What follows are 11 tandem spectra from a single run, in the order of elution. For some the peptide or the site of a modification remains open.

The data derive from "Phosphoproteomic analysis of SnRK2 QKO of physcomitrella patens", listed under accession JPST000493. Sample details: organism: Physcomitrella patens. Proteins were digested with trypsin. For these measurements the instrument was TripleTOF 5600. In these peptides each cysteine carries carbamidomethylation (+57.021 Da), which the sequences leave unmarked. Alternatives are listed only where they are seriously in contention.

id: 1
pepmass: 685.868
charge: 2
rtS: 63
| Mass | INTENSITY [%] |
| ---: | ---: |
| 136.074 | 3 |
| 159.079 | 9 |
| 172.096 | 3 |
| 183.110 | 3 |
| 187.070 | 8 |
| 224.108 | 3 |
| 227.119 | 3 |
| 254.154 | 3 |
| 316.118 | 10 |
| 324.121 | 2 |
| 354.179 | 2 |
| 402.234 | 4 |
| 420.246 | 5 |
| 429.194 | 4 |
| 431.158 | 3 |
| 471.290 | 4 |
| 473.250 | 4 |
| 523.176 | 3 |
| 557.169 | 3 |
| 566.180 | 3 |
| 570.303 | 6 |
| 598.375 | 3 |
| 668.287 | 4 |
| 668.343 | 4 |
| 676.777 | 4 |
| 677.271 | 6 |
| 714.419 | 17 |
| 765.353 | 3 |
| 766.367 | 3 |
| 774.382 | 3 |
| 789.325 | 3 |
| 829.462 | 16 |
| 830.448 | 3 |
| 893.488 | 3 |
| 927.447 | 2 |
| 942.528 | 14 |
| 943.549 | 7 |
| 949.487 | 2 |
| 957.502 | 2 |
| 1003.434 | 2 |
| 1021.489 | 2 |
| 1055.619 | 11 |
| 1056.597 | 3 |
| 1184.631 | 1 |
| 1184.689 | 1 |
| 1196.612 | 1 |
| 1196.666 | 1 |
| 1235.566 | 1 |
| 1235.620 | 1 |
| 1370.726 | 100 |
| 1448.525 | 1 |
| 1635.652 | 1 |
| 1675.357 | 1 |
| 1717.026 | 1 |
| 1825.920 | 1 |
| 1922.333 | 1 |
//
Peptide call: DAELLDSRPNIK - 0.99
Calculated monoisotopic mass: 1369.7201 Da
Backbone bonds with an ion: 6 of 11
Order not fixed by the main ion series: D1-A2, S7-R8, P9-K12
Identified fragments:
471.29: y4
714.42: y6
829.46: y7
942.53: y8
1055.62: y9
187.07: b2
316.12: b3
429.19: b4
159.08: a2
1370.73: parent

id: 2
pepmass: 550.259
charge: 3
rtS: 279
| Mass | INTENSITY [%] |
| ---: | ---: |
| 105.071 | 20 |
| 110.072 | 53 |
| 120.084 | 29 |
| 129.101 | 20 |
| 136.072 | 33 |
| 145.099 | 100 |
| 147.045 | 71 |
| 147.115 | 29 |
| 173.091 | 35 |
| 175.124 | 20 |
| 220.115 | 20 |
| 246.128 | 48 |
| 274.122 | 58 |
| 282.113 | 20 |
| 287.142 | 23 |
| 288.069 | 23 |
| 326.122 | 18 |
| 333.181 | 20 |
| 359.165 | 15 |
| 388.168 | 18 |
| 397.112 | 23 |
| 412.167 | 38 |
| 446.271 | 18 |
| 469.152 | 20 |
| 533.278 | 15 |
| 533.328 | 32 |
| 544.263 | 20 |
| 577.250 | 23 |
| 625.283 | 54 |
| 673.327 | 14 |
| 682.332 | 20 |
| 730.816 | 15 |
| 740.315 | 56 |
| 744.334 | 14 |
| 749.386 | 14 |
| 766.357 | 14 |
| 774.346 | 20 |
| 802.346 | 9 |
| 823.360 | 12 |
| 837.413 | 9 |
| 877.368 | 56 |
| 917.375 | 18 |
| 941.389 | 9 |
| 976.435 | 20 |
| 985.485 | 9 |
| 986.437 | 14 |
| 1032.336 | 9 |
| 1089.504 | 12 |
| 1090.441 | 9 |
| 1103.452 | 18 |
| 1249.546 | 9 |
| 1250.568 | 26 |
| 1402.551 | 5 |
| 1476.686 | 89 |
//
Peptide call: TANICLVHYEDGEK - 0.99
Calculated monoisotopic mass: 1647.7563 Da
Backbone bonds with an ion: 9 of 13
Order not fixed by the main ion series: T1-A2, N3-I4, E10-D11, G12-E13
Identified fragments:
147.12: y1
333.18: y3
577.25: y5
740.32: y6
877.37: y7
976.44: y8
1089.50: y9
1249.55: y10
625.28: y10^2
1476.69: y12
173.09: b2
673.33: b6
129.10: y1-H2O
145.10: a2
544.26: parent-H2O^3
246.13: internal IC-CO
274.12: internal IC
388.17: internal NIC
110.07: imm H

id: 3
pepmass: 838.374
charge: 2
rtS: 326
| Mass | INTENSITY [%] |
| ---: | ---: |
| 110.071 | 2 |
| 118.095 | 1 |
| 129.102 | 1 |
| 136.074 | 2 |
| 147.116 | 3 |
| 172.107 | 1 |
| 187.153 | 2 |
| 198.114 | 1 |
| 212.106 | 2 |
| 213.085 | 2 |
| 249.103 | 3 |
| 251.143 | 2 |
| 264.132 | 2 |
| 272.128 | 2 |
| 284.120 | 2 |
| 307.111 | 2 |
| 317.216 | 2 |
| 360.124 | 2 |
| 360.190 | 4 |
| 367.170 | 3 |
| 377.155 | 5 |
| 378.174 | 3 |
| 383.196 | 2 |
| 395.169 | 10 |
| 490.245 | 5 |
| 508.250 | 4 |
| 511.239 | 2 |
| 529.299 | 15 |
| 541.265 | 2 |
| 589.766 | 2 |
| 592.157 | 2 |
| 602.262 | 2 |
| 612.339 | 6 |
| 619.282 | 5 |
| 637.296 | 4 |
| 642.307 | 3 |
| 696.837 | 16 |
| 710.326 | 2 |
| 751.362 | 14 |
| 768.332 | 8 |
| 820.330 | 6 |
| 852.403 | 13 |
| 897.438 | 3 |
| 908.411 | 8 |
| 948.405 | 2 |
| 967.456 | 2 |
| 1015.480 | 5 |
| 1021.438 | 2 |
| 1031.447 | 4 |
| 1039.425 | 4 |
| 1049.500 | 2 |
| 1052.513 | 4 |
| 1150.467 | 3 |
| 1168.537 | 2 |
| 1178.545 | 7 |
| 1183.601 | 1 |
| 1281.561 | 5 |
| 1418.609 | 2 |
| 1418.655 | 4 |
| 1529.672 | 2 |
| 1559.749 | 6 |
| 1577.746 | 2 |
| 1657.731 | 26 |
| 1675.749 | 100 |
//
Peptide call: EQHLEMPTT(+79.97)PDAVK - 0.95
Calculated monoisotopic mass: 1674.7324 Da
Backbone bonds with an ion: 8 of 13
Order not fixed by the main ion series: E1-Q2, P7-T8, P10-D11, A12-K14
Identified fragments:
317.22: y3
529.30: y5
710.33: y6
908.41: y8
1281.56: y11
1418.66: y12
395.17: b3
508.25: b4
637.30: b5
768.33: b6
129.10: y1-H2O
612.34: y6-H3PO4
1021.44: y9-H2O
1150.47: y10-H2O
1183.60: y11-H3PO4
1529.67: y13-NH3
377.16: b3-H2O
490.25: b4-H2O
619.28: b5-H2O
367.17: a3
1675.75: parent
383.20: internal PDAV
110.07: imm H

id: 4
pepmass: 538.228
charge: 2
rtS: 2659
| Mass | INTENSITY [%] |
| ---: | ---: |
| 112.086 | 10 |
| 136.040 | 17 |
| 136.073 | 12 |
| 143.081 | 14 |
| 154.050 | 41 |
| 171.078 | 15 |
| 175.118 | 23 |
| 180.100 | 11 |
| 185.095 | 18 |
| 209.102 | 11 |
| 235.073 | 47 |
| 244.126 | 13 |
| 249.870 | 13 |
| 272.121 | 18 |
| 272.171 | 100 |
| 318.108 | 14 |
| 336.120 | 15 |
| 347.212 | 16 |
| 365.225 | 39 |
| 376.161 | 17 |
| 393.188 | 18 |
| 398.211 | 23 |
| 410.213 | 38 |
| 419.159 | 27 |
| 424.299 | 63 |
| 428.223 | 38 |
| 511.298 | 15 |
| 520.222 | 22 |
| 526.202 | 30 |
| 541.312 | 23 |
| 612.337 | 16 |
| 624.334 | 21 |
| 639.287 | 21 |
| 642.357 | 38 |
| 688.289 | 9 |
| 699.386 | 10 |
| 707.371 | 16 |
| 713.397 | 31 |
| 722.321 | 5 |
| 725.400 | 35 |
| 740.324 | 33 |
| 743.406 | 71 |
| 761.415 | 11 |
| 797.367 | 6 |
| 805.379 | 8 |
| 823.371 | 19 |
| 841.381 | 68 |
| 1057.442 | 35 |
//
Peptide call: SM(+15.99)TTISS(+79.97)PR - 0.90 or SM(+15.99)TTIS(+79.97)SPR - 0.10
Calculated monoisotopic mass: 1074.4417 Da
Backbone bonds with an ion: 6 of 8
Order not fixed by the main ion series: S1-M2, S6-S7
Identified fragments for the leading candidate:
175.12: y1
272.17: y2
526.20: y4
639.29: y5
740.32: y6
841.38: y7
235.07: b2
336.12: b3
428.22: y4-H3PO4
541.31: y5-H3PO4
642.36: y6-H3PO4
722.32: y6-H2O
743.41: y7-H3PO4
823.37: y7-H2O
272.12: b3-CH4SO
318.11: b3-H2O
419.16: b4-H2O
112.09: imm R-NH3

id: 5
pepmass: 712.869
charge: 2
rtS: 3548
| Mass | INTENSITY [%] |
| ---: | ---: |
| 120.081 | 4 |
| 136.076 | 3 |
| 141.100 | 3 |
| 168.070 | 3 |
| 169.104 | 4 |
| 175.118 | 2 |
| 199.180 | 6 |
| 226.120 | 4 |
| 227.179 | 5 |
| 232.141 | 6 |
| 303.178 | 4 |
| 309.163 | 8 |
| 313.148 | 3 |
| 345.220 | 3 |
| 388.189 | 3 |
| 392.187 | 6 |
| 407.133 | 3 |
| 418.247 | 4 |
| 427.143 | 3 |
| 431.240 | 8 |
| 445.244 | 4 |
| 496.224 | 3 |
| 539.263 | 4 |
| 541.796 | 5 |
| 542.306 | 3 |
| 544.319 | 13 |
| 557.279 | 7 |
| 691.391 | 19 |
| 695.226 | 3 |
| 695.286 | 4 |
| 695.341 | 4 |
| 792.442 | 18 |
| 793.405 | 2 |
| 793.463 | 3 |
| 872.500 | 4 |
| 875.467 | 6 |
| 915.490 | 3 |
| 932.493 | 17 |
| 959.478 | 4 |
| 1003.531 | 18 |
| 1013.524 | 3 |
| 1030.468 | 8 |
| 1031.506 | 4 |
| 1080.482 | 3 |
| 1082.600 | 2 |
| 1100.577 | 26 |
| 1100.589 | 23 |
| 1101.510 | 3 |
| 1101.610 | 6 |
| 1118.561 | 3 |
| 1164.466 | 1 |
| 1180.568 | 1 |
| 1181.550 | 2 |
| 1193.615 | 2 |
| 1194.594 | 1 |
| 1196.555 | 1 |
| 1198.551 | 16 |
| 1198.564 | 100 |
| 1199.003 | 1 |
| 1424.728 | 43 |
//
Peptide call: IIPAGT(+79.97)TFLQAGR - 0.98
Calculated monoisotopic mass: 1423.7225 Da
Backbone bonds with an ion: 10 of 12
Order not fixed by the main ion series: G5-T6
Identified fragments:
175.12: y1
232.14: y2
303.18: y3
431.24: y4
544.32: y5
691.39: y6
792.44: y7
1030.47: y9
1101.51: y10
1198.56: y11
227.18: b2
1193.62: b11
875.47: y8-H3PO4
932.49: y9-H3PO4
1003.53: y10-H3PO4
1100.59: y11-H3PO4
1180.57: y11-H2O
1181.55: y11-NH3
199.18: a2
1424.73: parent
226.12: internal PAG
407.13: internal PAGT(+79.97)
120.08: imm F

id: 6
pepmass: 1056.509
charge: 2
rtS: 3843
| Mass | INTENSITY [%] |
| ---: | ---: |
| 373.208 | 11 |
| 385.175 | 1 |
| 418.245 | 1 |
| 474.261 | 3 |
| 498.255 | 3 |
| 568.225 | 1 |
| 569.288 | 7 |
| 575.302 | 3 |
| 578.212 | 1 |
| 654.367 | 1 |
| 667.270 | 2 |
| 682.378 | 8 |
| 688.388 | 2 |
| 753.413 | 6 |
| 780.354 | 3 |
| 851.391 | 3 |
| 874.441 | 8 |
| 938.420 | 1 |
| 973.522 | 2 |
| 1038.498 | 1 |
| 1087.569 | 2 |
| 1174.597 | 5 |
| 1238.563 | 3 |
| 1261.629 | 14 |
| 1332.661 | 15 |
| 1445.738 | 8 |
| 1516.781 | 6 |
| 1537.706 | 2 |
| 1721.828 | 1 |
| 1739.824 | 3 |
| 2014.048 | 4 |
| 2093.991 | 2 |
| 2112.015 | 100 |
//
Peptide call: VES(+79.97)SLALASSNVGEITTPEK - 0.65 or VESS(+79.97)LALASSNVGEITTPEK - 0.30
Identified fragments for the leading candidate:
373.21: y3
474.26: y4
575.30: y5
688.39: y6
874.44: y8
973.52: y9
1087.57: y10
1174.60: y11
1261.63: y12
1332.66: y13
1445.74: y14
1516.78: y15
667.27: b6
780.35: b7
851.39: b8
938.42: b9
1238.56: b12
1537.71: b15
1739.82: b17
385.18: b4-H3PO4
498.26: b5-H3PO4
569.29: b6-H3PO4
682.38: b7-H3PO4
753.41: b8-H3PO4
2112.02: parent

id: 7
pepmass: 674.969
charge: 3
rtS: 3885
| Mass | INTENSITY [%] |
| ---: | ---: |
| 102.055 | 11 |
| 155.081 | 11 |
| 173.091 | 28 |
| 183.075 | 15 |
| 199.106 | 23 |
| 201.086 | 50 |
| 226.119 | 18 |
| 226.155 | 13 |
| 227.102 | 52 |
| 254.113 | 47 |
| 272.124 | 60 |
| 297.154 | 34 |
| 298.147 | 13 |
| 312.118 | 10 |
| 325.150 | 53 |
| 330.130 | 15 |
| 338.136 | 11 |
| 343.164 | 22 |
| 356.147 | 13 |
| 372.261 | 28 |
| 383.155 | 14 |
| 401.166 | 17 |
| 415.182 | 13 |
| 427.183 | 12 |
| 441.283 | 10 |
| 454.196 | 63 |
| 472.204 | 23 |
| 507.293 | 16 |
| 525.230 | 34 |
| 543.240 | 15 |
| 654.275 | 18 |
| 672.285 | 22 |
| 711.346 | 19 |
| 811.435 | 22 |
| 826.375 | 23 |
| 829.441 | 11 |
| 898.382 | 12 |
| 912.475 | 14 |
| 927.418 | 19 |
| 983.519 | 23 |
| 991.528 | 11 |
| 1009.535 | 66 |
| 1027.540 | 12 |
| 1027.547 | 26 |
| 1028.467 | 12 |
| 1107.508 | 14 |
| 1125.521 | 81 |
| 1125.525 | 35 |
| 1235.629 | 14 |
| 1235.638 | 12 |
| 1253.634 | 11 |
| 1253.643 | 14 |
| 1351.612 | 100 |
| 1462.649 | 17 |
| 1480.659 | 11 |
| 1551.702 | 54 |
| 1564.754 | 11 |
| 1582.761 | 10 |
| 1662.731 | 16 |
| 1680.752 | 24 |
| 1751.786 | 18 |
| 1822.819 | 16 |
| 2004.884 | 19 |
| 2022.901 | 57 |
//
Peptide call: EAAAEAEPEPTTDATS(+79.97)PKK - 0.98
Calculated monoisotopic mass: 2021.8831 Da
Backbone bonds with an ion: 12 of 18
Order not fixed by the main ion series: E1-A2, P8-E9, A14-S16, P17-K19
Identified fragments:
372.26: y3
711.35: y6
826.38: y7
927.42: y8
1028.47: y9
1125.52: y10
1351.61: y12
1480.66: y13
1551.70: y14
1680.75: y15
1751.79: y16
1822.82: y17
201.09: b2
272.12: b3
343.16: b4
472.20: b5
543.24: b6
672.29: b7
898.38: b9
441.28: y4-H3PO4
829.44: y8-H3PO4
1027.54: y10-H3PO4
1107.51: y10-H2O
1253.63: y12-H3PO4
1462.65: y13-H2O
1582.76: y15-H3PO4
1662.73: y15-H2O
183.08: b2-H2O
254.11: b3-H2O
325.15: b4-H2O
454.20: b5-H2O
525.23: b6-H2O
654.28: b7-H2O
102.06: a1
173.09: a2
2022.90: parent
199.11: internal PT
226.16: internal PK
227.10: internal EP
312.12: internal EAE-H2O
330.13: internal EAE
338.14: internal EPE-H2O
356.15: internal EPE
401.17: internal AEAE
415.18: internal PTTD
427.18: internal EAEP

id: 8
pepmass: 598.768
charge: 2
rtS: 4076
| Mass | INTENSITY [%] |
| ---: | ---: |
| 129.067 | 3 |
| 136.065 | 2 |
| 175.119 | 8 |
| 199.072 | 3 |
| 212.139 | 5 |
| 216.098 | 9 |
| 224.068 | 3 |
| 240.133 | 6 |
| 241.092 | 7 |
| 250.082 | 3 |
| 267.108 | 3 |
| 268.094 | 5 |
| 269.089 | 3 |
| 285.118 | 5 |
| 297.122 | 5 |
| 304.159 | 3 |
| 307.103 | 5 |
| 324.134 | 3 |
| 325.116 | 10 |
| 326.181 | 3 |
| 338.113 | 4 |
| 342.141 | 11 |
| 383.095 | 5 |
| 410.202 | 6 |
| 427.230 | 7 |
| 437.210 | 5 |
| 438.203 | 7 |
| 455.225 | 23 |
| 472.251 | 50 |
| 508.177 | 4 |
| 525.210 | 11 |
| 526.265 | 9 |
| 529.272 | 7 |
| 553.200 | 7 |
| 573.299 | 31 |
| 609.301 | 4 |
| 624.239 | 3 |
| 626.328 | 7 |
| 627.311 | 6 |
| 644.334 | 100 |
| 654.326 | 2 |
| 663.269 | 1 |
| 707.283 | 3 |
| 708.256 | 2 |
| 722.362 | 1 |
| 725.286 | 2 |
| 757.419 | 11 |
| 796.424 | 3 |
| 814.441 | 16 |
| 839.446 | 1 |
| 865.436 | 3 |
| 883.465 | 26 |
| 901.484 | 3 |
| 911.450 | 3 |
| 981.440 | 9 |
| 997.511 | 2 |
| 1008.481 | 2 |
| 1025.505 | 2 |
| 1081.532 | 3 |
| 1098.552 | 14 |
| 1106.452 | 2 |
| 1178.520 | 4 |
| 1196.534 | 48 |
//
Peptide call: TNS(+79.97)GIATPAER - 0.99
Calculated monoisotopic mass: 1195.5234 Da
Backbone bonds with an ion: 8 of 10
Order not fixed by the main ion series: T1-N2, P8-A9
Identified fragments:
175.12: y1
304.16: y2
472.25: y4
573.30: y5
644.33: y6
757.42: y7
814.44: y8
981.44: y9
216.10: b2
383.10: b3
553.20: b5
624.24: b6
725.29: b7
626.33: y6-H2O
796.42: y8-H2O
883.47: y9-H3PO4
997.51: y10-H3PO4
199.07: b2-NH3
285.12: b3-H3PO4
342.14: b4-H3PO4
455.23: b5-H3PO4
526.27: b6-H3PO4
627.31: b7-H3PO4
708.26: b7-NH3
525.21: a5
1196.53: parent
338.11: internal S(+79.97)GI

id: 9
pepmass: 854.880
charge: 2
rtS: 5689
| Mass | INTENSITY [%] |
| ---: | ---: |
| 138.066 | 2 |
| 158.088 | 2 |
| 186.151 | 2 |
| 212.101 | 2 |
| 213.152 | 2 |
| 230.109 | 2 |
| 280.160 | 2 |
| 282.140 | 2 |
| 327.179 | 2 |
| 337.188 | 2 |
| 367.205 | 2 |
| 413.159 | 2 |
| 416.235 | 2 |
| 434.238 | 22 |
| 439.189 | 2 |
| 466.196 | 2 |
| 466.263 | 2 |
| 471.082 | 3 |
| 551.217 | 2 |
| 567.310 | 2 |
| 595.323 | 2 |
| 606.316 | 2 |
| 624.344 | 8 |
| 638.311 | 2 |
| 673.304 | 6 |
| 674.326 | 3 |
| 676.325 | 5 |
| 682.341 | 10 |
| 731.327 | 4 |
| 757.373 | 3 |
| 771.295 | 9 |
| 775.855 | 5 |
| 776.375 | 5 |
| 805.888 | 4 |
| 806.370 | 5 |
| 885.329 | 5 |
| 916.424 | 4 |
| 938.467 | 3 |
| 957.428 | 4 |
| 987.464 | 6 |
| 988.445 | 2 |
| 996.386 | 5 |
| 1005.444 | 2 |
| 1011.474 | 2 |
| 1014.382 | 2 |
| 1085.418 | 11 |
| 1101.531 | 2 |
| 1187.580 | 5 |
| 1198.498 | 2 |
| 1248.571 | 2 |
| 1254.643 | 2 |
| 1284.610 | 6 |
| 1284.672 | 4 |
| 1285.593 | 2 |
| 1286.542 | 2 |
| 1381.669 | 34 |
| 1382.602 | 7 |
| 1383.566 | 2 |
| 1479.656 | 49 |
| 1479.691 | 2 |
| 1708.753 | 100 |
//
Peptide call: SAAPPSIAENPSSSS(+79.97)AR - 0.75 or SAAPPSIAENPSSS(+79.97)SAR - 0.10 or SAAPPSIAENPSS(+79.97)SSAR - 0.05 or SAAPPSIAENPS(+79.97)SSSAR - 0.05
Identified fragments for the leading candidate:
413.16: y3
771.30: y7
885.33: y8
1014.38: y9
1085.42: y10
1198.50: y11
1382.60: y13
1479.66: y14
775.86: y15^2
624.34: b7
938.47: b10
916.42: y9-H3PO4
996.39: y9-H2O
987.46: y10-H3PO4
1187.58: y12-H3PO4
1284.61: y13-H3PO4
1381.67: y14-H3PO4
731.33: y14-H2O^2
212.10: b3-H2O
606.32: b7-H2O
805.89: parent-H3PO4^2
1708.75: parent
337.19: internal AAPP

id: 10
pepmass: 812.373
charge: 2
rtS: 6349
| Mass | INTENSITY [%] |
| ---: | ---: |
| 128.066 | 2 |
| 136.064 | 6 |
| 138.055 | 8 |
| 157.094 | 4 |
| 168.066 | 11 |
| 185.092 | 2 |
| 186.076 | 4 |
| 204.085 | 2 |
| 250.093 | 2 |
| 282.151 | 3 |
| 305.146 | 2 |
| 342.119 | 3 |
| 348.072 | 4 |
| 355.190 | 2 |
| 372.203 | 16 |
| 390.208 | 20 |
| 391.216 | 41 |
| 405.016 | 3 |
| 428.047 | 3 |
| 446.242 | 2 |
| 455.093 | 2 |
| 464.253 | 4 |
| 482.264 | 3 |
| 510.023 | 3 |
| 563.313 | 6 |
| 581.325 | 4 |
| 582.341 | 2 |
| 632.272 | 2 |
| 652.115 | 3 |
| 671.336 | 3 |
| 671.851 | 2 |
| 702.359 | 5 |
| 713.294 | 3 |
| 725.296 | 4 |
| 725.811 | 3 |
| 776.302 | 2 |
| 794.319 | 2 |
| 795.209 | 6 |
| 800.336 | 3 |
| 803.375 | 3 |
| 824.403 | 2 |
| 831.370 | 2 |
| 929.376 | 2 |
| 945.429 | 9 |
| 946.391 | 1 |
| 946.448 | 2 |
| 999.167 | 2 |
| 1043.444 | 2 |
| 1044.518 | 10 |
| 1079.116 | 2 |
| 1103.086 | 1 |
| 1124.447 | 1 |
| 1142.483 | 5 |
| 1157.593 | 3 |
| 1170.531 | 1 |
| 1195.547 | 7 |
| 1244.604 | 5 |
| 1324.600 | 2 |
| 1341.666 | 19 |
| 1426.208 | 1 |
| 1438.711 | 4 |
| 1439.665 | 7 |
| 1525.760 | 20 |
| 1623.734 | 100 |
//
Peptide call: SPPSIVNESSGQVS(+79.97)R - 0.90 or SPPSIVNESS(+79.97)GQVSR - 0.05
Calculated monoisotopic mass: 1622.7301 Da
Backbone bonds with an ion: 7 of 14
Order not fixed by the main ion series: S1-P2, P3-I5, S10-V13, S14-R15
Identified fragments for the leading candidate:
342.12: y2
713.29: y6
800.34: y7
929.38: y8
1142.48: y10
1439.67: y13
185.09: b2
482.26: b5
581.33: b6
824.40: b8
702.36: y7-H3PO4
945.43: y9-H3PO4
1044.52: y10-H3PO4
1157.59: y11-H3PO4
1244.60: y12-H3PO4
1324.60: y12-H2O
1341.67: y13-H3PO4
671.34: y13-H3PO4^2
1438.71: y14-H3PO4
464.25: b5-H2O
563.31: b6-H2O
157.09: a2
803.38: parent-H2O^2
1623.73: parent

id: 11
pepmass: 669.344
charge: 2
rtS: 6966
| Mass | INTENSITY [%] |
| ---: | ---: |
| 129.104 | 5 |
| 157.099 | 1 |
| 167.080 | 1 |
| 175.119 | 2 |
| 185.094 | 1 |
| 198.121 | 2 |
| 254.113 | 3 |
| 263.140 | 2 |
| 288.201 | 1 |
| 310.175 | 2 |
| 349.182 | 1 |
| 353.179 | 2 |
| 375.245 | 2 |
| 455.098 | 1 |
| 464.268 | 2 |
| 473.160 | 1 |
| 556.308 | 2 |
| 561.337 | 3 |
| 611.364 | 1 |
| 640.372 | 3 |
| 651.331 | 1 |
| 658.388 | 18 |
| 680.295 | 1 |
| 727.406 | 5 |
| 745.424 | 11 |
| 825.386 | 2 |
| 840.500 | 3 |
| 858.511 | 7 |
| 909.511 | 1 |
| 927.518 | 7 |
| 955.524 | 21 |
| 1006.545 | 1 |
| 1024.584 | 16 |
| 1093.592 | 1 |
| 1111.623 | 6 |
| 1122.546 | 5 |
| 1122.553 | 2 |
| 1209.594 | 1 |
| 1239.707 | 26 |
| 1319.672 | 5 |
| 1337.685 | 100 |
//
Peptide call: KSPS(+79.97)ISPSVSLR - 0.50 or KSPSIS(+79.97)PSVSLR - 0.50
Identified fragments for the leading candidate:
175.12: y1
288.20: y2
561.34: y5
658.39: y6
745.42: y7
858.51: y8
1122.55: y10
1209.59: y11
680.30: b6
640.37: y6-H2O
727.41: y7-H2O
840.50: y8-H2O
927.52: y9-H3PO4
464.27: y9-H3PO4^2
1024.58: y10-H3PO4
1111.62: y11-H3PO4
556.31: y11-H3PO4^2
198.12: b2-H2O
1337.69: parent